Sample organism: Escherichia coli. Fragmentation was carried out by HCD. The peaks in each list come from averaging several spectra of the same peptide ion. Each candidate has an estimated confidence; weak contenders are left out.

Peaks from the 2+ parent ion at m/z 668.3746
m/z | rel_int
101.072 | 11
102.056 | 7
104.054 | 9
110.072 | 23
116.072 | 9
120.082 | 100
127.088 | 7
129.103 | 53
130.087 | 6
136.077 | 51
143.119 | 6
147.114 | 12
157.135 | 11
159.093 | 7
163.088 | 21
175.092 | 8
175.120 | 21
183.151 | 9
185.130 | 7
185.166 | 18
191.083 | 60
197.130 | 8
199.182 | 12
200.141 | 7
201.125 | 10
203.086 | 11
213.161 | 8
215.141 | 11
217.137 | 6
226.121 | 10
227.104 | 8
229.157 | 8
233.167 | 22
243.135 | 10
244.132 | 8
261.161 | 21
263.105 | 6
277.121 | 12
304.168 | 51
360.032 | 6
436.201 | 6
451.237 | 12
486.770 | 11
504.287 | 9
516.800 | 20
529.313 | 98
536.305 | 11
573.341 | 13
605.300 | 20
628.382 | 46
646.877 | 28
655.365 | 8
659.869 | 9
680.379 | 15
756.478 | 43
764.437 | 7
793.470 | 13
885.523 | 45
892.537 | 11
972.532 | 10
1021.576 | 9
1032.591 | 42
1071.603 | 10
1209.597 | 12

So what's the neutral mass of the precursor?
Neutral mass = 2 × (m/z − 1.00728) = 1334.735 Da.

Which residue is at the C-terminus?
R, arginine.

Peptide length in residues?
Residue count: 11.

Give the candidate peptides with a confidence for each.
(+43.01)-FLFEKVPVGTR
Estimated confidence: 99%
Lower-ranked matches: -

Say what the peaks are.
{"102.056": "E immonium", "120.082": "F immonium", "163.088": "a1+", "175.120": "y1+", "191.083": "b1+", "197.130": "internal VP", "233.167": "internal LF-CO", "261.161": "internal LF", "277.121": "internal FE", "304.168": "b2+", "451.237": "b3+", "504.287": "internal FEKV", "516.800": "y9++", "529.313": "y5+", "573.341": "y10++", "628.382": "y6+", "659.869": "parent-NH3++", "756.478": "y7+", "885.523": "y8+", "1032.591": "y9+"}